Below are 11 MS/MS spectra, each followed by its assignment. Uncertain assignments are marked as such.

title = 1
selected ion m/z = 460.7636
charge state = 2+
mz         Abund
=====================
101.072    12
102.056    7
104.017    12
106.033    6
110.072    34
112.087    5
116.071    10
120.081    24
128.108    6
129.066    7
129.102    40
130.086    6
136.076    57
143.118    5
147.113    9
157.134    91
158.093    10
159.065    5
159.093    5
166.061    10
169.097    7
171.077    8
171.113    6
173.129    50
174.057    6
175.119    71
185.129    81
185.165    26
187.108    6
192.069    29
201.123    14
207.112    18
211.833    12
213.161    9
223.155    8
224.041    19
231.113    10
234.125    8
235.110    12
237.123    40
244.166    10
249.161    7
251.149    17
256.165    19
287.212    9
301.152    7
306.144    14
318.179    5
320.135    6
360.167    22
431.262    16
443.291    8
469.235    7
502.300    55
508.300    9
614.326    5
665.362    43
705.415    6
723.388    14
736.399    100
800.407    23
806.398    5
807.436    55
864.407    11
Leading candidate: LAAYALE[Methyl]R (90%)
Modified residues: methylation on E7
Chemical formula: C42H69N11O12
Precursor error: -0.1 ppm
From protein: Cysteine desulfurase SufS (sufS, O32164)
Location: 306-313
Organism: Bacillus subtilis
Neutral mass: 919.513 Da
Fragment annotation: y6+ (736.399), a2+ (157.134), b2+ (185.129), y1+ (175.119), imm. Y (136.076), y4+ (502.300), y7+ (807.436), y5+ (665.362), b3+ (256.165), AY-CO internal (207.112), y3+ (431.262), AAY internal (306.144), AY internal (235.110), y1-NH3+ (158.093), y2-NH3+ (301.152), imm. R-NH3 (112.087), y2+ (318.179)

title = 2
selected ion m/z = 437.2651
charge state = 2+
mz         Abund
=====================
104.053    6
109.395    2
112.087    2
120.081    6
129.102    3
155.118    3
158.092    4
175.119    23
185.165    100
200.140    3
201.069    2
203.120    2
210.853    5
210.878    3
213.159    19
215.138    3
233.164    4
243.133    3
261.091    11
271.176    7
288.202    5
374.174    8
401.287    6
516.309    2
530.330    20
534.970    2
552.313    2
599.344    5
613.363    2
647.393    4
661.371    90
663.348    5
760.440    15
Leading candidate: unassigned
Neutral mass: 872.516 Da

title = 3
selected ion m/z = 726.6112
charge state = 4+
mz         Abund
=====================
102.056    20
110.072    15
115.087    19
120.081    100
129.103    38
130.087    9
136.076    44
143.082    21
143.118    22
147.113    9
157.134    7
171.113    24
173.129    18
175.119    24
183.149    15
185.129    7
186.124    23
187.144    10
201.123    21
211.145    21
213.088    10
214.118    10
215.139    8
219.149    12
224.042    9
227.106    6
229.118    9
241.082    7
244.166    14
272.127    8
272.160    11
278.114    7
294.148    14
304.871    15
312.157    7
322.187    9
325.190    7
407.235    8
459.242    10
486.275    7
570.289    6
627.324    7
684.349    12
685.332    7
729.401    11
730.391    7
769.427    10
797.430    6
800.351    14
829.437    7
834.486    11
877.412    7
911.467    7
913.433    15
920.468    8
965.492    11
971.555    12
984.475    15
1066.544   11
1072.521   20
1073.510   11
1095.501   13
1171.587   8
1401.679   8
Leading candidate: DPRFPEGINVEFVETVNEQELHFR isolated at M+2 (90%)
Modified residues: none
Chemical formula: C130H193N35O41
From protein: Diaminopimelate epimerase (dapF, O32114)
Location: 191-214
Organism: Bacillus subtilis
Neutral mass: 2902.416 Da (M+2 peak)
Fragment annotation: imm. F (120.081), y1+ (175.119), imm. E (102.056), y8+ (1072.521), imm. H (110.072), y5-NH3+ (684.349), b2+ (213.088), y3+ (459.242), y2+ (322.187), b12+ (1401.679), y9+ (1171.587), PRFPE internal (627.324), y6+ (829.437)

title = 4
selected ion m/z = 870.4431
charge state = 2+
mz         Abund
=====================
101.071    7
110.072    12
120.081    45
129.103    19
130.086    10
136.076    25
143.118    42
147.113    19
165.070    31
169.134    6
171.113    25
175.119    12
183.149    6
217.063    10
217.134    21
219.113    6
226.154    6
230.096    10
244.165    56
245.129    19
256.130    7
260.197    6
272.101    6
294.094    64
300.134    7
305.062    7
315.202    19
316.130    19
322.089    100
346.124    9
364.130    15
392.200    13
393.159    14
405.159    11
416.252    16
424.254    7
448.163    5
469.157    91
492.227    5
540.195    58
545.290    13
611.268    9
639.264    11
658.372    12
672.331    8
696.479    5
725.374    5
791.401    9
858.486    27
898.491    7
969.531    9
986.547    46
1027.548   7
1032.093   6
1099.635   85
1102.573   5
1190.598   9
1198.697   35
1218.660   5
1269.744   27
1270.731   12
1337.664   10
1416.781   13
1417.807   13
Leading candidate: M[+15.9949]C[+71.0371]FAVLQTVIETAPK isolated at M+2 (90%)
From protein: Probable NADH-dependent butanol dehydrogenase 2 (yugK, O05240)
Location: 216-230
Organism: Bacillus subtilis
Neutral mass: 1738.872 Da (M+2 peak)
Fragment annotation: b2+ (322.089), b3+ (469.157), y10+ (1099.635), a2+ (294.094), b4+ (540.195), y2+ (244.165), y9+ (986.547), imm. F (120.081), AV-CO internal (143.118), y11+ (1198.697), y12+ (1269.744), y8+ (858.486), AV internal (171.113), y1-H2O+ (129.103), y3+ (315.202), y1+ (147.113), y4+ (416.252), C[+71.0371]FA internal (393.159), y5+ (545.290), y6+ (658.372), b3-CH4SO+ (405.159), b5+ (639.264), y1-NH3+ (130.086), y9-NH3+ (969.531), a5+ (611.268), imm. Q (101.071), y2-H2O+ (226.154), FA internal (219.113), C[+71.0371]FAV internal (492.227)

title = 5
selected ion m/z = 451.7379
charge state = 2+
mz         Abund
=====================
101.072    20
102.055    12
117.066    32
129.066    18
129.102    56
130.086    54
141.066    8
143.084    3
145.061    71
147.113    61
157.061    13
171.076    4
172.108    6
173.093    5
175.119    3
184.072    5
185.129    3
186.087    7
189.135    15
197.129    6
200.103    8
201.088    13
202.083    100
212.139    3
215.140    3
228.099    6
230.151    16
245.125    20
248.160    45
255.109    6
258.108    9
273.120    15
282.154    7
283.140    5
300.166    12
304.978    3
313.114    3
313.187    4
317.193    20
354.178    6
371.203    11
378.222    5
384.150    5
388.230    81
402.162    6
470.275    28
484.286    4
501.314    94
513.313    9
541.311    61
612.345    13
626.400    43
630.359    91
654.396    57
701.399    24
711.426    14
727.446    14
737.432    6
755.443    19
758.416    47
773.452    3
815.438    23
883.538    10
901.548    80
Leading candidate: SGGAELAQR[Methyl] (90%)
Modified residues: methylation on R9
Chemical formula: C36H63N13O14
Precursor error: -0.5 ppm
From protein: Vegetative protein 296 (sufC, P80866)
Location: 229-237
Organism: Bacillus subtilis
Neutral mass: 901.461 Da
Fragment annotation: b3+ (202.083), y4+ (501.314), y5+ (630.359), y3+ (388.230), b2+ (145.061), y7+ (758.416), a2+ (117.066), y6+ (701.399), y8+ (815.438), a4+ (245.125), y2+ (317.193), imm. Q (101.072), GA internal (129.066), b4+ (273.120), y1+ (189.135), y5-H2O+ (612.345), AE internal (201.088), y2-NH3+ (300.166), imm. E (102.055), y3-NH3+ (371.203), GAE internal (258.108), AQ internal (200.103), GGA internal (186.087), y1-NH3+ (172.108), b4-H2O+ (255.109), b5+ (402.162), b3-H2O+ (184.072), b5-H2O+ (384.150), AE-CO internal (173.093), LAQ internal (313.187), y4-NH3+ (484.286), LA internal (185.129)

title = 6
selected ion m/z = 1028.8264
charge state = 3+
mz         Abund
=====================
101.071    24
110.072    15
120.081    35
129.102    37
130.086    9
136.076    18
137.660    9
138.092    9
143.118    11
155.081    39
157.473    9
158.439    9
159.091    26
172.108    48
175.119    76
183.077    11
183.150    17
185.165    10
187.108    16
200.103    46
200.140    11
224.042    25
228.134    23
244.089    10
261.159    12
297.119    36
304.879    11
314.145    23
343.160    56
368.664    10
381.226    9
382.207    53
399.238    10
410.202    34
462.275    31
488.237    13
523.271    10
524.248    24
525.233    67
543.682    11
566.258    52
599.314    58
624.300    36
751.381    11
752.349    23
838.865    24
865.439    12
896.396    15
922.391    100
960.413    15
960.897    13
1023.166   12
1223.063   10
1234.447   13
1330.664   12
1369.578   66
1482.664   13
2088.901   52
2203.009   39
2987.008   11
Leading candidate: QAGGIDVQILGIGAN[Deamidated]GHIGFNEPGSDFEDR (90%)
Modified residues: deamidation on N15
Chemical formula: C133H202N38O47
Precursor error: -0.4 ppm
From protein: Glucosamine-6-phosphate deaminase 2 (gamA, O31458)
Location: 122-151
Organism: Bacillus subtilis
Neutral mass: 3083.457 Da
Fragment annotation: y8+ (922.391), y1+ (175.119), b6-NH3+ (525.233), y12+ (1369.578), DVQ internal (343.160), y4+ (566.258), a2+ (172.108), b2+ (200.103), PG internal (155.081), y21+ (2203.009), b7-NH3+ (624.300), b4-NH3+ (297.119), imm. F (120.081), b5-NH3+ (410.202), b6-H2O+ (524.248), y15++ (838.865), a1+ (101.071), VQ internal (228.134), b4+ (314.145), b8-NH3+ (752.349), imm. H (110.072), y16++ (896.396), y18++ (960.413), y13+ (1482.664), precursor-NH3+++ (1023.166), b9-NH3+ (865.439), VQ-CO internal (200.140), b8-H2O+ (751.381), b2-NH3+ (183.077)

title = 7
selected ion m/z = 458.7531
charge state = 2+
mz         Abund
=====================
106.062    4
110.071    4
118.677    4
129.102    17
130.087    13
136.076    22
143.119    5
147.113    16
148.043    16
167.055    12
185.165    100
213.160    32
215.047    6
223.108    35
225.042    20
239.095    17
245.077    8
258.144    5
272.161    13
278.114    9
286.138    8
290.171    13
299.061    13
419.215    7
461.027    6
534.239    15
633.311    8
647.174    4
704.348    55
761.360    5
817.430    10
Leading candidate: VLAVDEE[Methyl]K (85%)
Modified residues: methylation on E7
Chemical formula: C40H69N9O15
Precursor error: +0.4 ppm
From protein: General stress protein 13 (yugI, P80870)
Location: 62-69
Organism: Bacillus subtilis
Neutral mass: 915.492 Da
Fragment annotation: a2+ (185.165), y6+ (704.348), b2+ (213.160), y1-H2O+ (129.102), y1+ (147.113), y4+ (534.239), y2-H2O+ (272.161), y1-NH3+ (130.087), y2+ (290.171), y7+ (817.430), AVD internal (286.138), y5+ (633.311), DE internal (245.077), y3+ (419.215)

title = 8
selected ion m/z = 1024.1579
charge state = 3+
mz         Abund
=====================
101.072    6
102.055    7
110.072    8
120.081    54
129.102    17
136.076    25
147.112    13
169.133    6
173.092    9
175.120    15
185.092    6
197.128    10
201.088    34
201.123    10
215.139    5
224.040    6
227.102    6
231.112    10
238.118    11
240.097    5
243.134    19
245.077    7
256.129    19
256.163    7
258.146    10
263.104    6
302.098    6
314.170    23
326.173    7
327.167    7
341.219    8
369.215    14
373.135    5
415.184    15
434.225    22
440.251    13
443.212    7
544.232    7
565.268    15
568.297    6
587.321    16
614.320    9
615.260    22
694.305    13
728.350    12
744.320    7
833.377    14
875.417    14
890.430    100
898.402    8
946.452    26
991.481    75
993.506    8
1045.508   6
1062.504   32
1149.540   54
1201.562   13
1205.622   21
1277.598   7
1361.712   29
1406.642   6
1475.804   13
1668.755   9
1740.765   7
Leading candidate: AELEGDIFAP[Oxidation]SAIAFDEQSATPVEMSAEK isolated at M+1 (90%)
Modified residues: oxidation on P10
Chemical formula: C133H205N31O50S
From protein: NADPH dehydrogenase (namA, P54550)
Location: 110-138
Organism: Bacillus subtilis
Neutral mass: 3069.452 Da (M+1 peak)
Fragment annotation: y8+ (890.430), y9+ (991.481), imm. F (120.081), y11+ (1149.540), b2+ (201.088), y10+ (1062.504), b9+ (946.452), b3+ (314.170), y4+ (434.225), b6+ (615.260), EL internal (243.134), y1-H2O+ (129.102), y5+ (565.268), LEGD internal (415.184), b8+ (875.417), ATPV internal (369.215), y1+ (147.112), y6+ (694.305), b7+ (728.350), PV internal (197.128), y2-H2O+ (258.146), y15+ (1668.755), a2+ (173.092), imm. E (102.055), y12+ (1277.598), b4+ (443.212), DE internal (245.077), PVE internal (326.173), PV-CO internal (169.133), FD internal (263.104), EGD internal (302.098), y13+ (1406.642), AP[Oxidation] internal (185.092), y10-NH3+ (1045.508), imm. Q (101.072), DEQ internal (373.135), EL-CO internal (215.139)

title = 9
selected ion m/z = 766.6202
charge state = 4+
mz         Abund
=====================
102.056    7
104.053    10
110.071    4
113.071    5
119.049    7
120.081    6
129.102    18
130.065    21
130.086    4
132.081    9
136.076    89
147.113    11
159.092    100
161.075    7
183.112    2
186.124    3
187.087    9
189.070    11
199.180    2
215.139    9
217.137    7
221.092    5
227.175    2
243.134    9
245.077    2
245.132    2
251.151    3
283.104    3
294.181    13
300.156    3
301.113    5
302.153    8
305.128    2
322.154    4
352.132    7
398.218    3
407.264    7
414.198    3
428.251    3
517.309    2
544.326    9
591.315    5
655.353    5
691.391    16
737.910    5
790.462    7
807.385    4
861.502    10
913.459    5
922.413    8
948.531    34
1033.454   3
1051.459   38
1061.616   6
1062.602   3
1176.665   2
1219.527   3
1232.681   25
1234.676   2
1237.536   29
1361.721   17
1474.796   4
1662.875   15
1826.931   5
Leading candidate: KLADYTDDEWYGMLEGNLSAVFHLFK isolated at M+1 (99%)
Modified residues: none
Chemical formula: C142H204N32O42S
From protein: Putative oxidoreductase YtkK (ytkK, O34308)
Location: 96-121
Organism: Bacillus subtilis
Neutral mass: 3062.452 Da (M+1 peak)
Fragment annotation: imm. W (159.092), imm. Y (136.076), b9+ (1051.459), y8+ (948.531), b10+ (1237.536), y11+ (1232.681), y1-H2O+ (129.102), y12+ (1361.721), y5+ (691.391), y15+ (1662.875), y2+ (294.181), GM internal (189.070), y1+ (147.113), y7+ (861.502), imm. M (104.053), LE internal (243.134), y4+ (544.326), LE-CO internal (215.139), GML internal (302.153), b8+ (922.413), y6+ (790.462), YGM internal (352.132), ML-CO internal (217.137), y3+ (407.264), GM-CO internal (161.075), imm. E (102.056), y9+ (1061.616), imm. F (120.081), y16++ (913.459), YG internal (221.092), b5+ (591.315), y13++ (737.910), EGN internal (301.113), imm. H (110.071), b7+ (807.385), y13+ (1474.796), y1-NH3+ (130.086), EGN-H2O internal (283.104), b4+ (428.251), b9-H2O+ (1033.454), LAD internal (300.156), FHL internal (398.218), HL internal (251.151), LEGN internal (414.198), b10-H2O+ (1219.527), ML internal (245.132), DE internal (245.077)

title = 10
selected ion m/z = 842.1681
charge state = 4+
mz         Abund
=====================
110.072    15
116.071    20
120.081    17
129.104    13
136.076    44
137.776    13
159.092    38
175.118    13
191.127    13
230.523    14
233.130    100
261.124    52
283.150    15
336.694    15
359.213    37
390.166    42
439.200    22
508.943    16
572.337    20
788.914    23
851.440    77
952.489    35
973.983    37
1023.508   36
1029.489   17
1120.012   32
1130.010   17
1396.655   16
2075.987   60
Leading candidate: RNIPVHILAEAEYSIEEEM[Oxidation]TATPADFFVR isolated at M+1 (60%)
Neutral mass: 3364.643 Da (M+1 peak)
Fragment annotation: y7+ (851.440), imm. Y (136.076), b6++ (359.213), y9+ (1023.508), y8+ (952.489), b14-NH3++ (788.914), b10++ (572.337), imm. F (120.081), imm. H (110.072), y1+ (175.118)

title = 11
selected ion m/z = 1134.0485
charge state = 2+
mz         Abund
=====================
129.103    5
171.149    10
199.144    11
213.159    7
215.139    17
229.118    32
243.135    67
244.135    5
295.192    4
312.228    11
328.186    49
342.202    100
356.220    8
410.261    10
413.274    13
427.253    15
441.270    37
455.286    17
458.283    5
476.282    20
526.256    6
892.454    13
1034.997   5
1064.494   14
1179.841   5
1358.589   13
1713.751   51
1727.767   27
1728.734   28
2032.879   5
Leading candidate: VE[Methyl]VVIPEEYMGDIMGDITSR (35%)
Neutral mass: 2266.082 Da
Fragment annotation: b3+ (342.202), b2+ (243.135), y15+ (1713.751), b4+ (441.270), DI internal (229.118), y4+ (476.282), a2+ (215.139), E[Methyl]VVI internal (455.286), y10+ (1064.494), y12+ (1358.589), a4+ (413.274), y8+ (892.454), VVI internal (312.228), VV internal (199.144), VV-CO internal (171.149), VI internal (213.159)

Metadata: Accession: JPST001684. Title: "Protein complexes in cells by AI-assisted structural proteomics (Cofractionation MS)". The sample under study is from Bacillus subtilis subsp. subtilis str. 168. The peptides come from proteins digested with trypsin. Source instrument: Q Exactive.